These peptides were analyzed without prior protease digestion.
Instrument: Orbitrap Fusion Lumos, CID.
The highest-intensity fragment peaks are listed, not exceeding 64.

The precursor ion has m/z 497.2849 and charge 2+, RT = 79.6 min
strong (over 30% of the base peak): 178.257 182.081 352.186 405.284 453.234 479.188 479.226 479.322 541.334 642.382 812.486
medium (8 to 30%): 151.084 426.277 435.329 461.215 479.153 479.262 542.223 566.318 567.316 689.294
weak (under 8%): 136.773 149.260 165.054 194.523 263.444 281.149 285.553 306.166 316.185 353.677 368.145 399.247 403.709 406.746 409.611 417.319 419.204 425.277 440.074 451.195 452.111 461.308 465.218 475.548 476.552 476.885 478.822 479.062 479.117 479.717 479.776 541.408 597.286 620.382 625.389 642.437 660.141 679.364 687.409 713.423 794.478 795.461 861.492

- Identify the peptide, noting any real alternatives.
  NSLLLTAVY
Confidence in the match: 90%
Also possible: GSGLLTLAVY (5%)
Another sequence also explains some of the peaks.

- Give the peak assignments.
  182.08,y1
281.15,y2
352.19,y3
453.23,y4
566.32,y5
541.33,b5
642.38,b6
713.42,b7
812.49,b8
794.48,b8-H2O
795.46,b8-NH3